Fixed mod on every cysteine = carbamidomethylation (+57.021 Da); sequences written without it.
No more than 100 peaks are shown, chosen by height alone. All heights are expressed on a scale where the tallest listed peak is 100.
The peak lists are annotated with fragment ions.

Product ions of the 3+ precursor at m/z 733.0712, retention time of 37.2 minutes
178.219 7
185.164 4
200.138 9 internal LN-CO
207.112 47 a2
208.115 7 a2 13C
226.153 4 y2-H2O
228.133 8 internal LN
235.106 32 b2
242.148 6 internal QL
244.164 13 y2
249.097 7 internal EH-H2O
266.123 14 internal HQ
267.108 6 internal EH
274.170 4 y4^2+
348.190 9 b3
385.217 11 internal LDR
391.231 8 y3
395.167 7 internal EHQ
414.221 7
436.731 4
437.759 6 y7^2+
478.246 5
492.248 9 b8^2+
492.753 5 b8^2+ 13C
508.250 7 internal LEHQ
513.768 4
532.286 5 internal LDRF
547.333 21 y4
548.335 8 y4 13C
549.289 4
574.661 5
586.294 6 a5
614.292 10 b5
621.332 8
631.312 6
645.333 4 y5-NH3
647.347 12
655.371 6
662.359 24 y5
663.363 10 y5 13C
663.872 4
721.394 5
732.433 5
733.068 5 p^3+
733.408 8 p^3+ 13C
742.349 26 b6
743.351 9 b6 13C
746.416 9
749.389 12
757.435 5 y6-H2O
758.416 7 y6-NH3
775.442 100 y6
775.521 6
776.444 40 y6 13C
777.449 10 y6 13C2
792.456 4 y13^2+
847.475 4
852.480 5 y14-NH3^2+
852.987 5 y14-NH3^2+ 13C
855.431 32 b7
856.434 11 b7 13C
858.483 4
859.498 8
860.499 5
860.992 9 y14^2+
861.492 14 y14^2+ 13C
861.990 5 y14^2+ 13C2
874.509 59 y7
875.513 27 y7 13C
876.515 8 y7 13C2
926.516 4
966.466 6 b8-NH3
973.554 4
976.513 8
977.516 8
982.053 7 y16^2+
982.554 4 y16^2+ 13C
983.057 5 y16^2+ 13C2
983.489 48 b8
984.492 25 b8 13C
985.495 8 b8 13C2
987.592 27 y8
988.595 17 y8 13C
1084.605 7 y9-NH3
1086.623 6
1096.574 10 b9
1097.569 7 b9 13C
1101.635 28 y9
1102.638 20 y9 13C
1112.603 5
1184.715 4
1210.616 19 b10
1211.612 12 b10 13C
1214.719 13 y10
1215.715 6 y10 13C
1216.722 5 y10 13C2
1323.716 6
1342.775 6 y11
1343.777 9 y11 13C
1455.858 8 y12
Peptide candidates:
- AYLEHQLQLNLVLDRFPK [0.99]
Chemical formula: C102H161N27O27 | Precursor error: -6.3 ppm | Explained intensity: 85% | Bonds covered: 15 of 17 | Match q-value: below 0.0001 | Organism: Flavobacterium johnsoniae

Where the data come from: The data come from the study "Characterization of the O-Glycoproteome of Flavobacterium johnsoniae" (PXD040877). The material is from Flavobacterium johnsoniae UW101. Experimental condition: strain: UW101; material: soluble fraction; extract: SDS-PAGE gel bands, trypsin digest. Protease: trypsin. MS instrument: Orbitrap Fusion Lumos.